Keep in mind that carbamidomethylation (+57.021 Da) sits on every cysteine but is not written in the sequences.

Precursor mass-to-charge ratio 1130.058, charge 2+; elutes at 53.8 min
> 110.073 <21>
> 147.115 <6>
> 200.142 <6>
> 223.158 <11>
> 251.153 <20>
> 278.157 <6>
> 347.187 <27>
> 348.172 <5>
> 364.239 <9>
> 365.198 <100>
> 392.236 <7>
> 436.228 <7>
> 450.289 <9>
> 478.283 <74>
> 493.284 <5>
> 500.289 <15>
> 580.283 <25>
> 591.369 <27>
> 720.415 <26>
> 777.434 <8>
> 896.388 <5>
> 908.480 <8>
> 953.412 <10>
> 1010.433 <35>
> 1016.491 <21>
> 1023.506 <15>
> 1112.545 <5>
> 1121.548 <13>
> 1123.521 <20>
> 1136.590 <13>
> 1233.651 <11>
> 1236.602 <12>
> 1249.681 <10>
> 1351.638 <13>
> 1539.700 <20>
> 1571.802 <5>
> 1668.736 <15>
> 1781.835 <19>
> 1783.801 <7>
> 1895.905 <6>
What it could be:
1) NIHIIEGMDILGGSNDGSGTMK 99%
PTMs: none | Elemental formula: C93H155N27O34S2 | Share of listed intensity explained: 92% | Bonds covered: 16 of 21 | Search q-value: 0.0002 | Source protein: Oleate hydratase (RAK27_11635, A0AAW9K542) | Observed mass: 2258.101 Da | Order not shown by the fragments: N1-I2, S14-D16, G17-S18, G19-T20
Fragment ions:
y1 147.115
y2 278.157
y4 436.228
y6 580.283
y9 896.388
y10 953.412
y11 1010.433
y12 1123.521
y13 1236.602
y14 1351.638
y16 1539.700
y17 1668.736
y18 1781.835
y20(2+) 1016.491
b3 365.198
b4 478.283
b5 591.369
b6 720.415
b7 777.434
b8 908.480
b9 1023.506
b10 1136.590
b11 1249.681
b3-H2O 347.187
b3-NH3 348.172
a2 200.142
a4 450.289
precursor-NH3(2+) 1121.548
internal IH-CO 223.158
internal IH 251.153
internal IHI 364.239
internal HIIE 493.284
imm. H 110.073

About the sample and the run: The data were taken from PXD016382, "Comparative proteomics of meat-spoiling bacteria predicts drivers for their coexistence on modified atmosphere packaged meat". The sample: material: bacterial cells; medium: meat simulation medium; time: exponential growth phase. Digestion enzyme: trypsin. Instrument: Q Exactive HF-X (fragmentation by HCD).